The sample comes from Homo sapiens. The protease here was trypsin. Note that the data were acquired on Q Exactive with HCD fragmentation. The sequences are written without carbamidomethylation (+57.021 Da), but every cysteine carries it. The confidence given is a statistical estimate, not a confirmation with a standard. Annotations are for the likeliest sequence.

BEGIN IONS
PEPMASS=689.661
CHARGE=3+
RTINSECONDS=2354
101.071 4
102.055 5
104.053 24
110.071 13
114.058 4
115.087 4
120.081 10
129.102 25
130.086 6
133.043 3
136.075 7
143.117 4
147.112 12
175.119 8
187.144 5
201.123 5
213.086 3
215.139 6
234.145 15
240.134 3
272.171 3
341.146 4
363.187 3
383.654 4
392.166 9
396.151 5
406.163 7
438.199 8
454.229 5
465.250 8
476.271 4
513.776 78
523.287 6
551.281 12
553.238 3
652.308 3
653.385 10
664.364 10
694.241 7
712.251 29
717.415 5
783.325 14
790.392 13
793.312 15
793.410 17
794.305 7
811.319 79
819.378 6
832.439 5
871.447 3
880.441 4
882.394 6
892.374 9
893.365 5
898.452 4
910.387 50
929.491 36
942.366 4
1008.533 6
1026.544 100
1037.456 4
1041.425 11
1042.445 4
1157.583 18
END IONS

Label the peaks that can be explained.
147.11 [y1 +K]; 234.15 [y2 +S]; 363.19 [y3 +E]; 476.27 [y4 +I]; 717.42 [y6 +QI]; 832.44 [y7 +D]; 929.49 [y8 +P]; 465.25 [y8^2+]; 1026.54 [y9 +P]; 513.78 [y9^2+]; 1157.58 [y10 +M]; 396.15 [b3 +EEH]; 712.25 [b6 +SDN]; 811.32 [b7 +V]; 406.16 [b7^2+]; 910.39 [b8 +V]; 1041.43 [b9 +M]; 129.10 [y1-H2O]; 130.09 [y1-NH3]; 1008.53 [y9-H2O]; 694.24 [b6-H2O]; 793.31 [b7-H2O]; 892.37 [b8-H2O]; 893.37 [b8-NH3]; 102.06 [a1]; 783.33 [a7]; 882.39 [a8]; 213.09 [internal-PD]; 341.15 [internal-PDQ]; 438.20 [internal-PPDQ]; 454.23 [internal-PDQI]; 551.28 [internal-PPDQI]; 664.36 [internal-PPDQII]; 101.07 [imm(Q)]; 104.05 [imm(M)]; 110.07 [imm(H)]

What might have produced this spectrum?
1) EEHSDNVVMPPDQIIESK, probability 0.99

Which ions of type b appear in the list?
b3, b6, b7, b8 and b9.

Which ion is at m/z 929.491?
m/z: 929.491 | Ion: y8 | Description: the last 8 residues (PDQIIESK), charge 1+